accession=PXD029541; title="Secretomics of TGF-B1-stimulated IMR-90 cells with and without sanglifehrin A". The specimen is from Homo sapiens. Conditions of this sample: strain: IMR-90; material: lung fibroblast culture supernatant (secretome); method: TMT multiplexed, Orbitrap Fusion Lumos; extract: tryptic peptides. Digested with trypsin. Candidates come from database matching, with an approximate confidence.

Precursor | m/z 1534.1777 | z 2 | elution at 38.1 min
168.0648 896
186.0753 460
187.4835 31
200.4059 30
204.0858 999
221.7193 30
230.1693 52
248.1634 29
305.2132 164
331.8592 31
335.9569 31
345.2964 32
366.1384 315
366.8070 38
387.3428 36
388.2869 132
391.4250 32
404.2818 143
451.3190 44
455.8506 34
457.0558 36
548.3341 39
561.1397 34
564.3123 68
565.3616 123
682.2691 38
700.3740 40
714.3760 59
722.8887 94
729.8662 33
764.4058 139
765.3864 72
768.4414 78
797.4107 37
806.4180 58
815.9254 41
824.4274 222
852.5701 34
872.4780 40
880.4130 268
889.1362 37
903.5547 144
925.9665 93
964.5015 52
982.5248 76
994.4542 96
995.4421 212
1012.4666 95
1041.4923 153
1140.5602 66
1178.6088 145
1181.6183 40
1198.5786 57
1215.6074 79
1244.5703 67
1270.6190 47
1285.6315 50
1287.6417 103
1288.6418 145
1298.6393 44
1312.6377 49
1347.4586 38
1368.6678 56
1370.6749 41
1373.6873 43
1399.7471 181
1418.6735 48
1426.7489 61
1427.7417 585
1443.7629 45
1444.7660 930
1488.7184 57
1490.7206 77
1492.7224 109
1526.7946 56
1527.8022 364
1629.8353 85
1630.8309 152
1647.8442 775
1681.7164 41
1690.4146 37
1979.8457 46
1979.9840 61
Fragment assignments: y1 +K[TMTpro] 451.32, y2 +N 565.36, y6 1041.49, b1 +[TMTpro]-V 404.28, b2 +C[Carbamidomethyl] 564.31, b4 +SN 765.39, b5 +D 880.41, b6 +N 994.45, y2-17 548.33, HexNAc-2H2O oxonium 168.06, HexNAc-H2O oxonium 186.08, HexNAc oxonium 204.09, HexHexNAc oxonium 366.14, Y0(2+) 722.89, Y1(2+) 824.43, Y2(2+) 925.97, Y0 1444.77, Y1 1647.84, whole tag 305.21
Possible identities:
  [TMTpro]-VC[Carbamidomethyl]SNDN[Glycan:HexNAc4Hex5]K[TMTpro] (0.90)
Mass error: -1.5 ppm
Bonds covered: 5 of 6
Source protein: SPARC (SPARC, P09486)
Residues: 111-117
Organism: Homo sapiens